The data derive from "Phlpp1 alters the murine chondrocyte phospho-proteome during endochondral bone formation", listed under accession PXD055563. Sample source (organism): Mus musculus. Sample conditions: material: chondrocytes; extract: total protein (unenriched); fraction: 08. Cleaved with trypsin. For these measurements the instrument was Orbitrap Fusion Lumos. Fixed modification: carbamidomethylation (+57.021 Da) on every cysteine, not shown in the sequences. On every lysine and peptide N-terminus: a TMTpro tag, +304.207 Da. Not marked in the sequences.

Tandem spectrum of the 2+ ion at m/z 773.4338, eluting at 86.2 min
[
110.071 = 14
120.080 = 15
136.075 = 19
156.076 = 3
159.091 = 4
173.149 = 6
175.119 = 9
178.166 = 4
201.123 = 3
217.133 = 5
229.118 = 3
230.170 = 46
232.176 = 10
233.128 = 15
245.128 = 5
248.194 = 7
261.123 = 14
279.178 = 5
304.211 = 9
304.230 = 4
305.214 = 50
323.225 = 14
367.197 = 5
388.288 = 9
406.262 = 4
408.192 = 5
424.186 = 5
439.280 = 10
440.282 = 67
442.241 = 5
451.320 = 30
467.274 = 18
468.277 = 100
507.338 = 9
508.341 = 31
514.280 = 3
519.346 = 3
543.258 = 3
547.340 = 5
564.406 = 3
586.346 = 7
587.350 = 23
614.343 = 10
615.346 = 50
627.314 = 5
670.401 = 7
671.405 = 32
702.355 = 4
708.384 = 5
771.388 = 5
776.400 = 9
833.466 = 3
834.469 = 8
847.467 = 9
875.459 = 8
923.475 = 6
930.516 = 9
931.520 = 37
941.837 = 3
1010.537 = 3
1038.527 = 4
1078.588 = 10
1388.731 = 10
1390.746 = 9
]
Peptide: YFPYYGK [99%]
Mods: only the fixed ones; Elemental formula: C65[13C]14H110N10[15N]4O17; Precursor error: +0.4 ppm; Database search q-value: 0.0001; Order taken from the database: none
Assigned peaks:
mz,ion
120.080,F immonium
136.075,Y immonium
217.133,FP-28 internal
233.128,PY-28 internal
245.128,FP internal
261.123,PY internal
305.214,cleaved tag
408.192,FPY internal
424.186,PYY internal
440.282,a1
451.320,y1
468.277,b1
508.341,y2
587.350,a2
615.346,b2
671.405,y3
834.469,y4
847.467,a4
875.459,b4
931.520,y5
1010.537,a5
1038.527,b5
1078.588,y6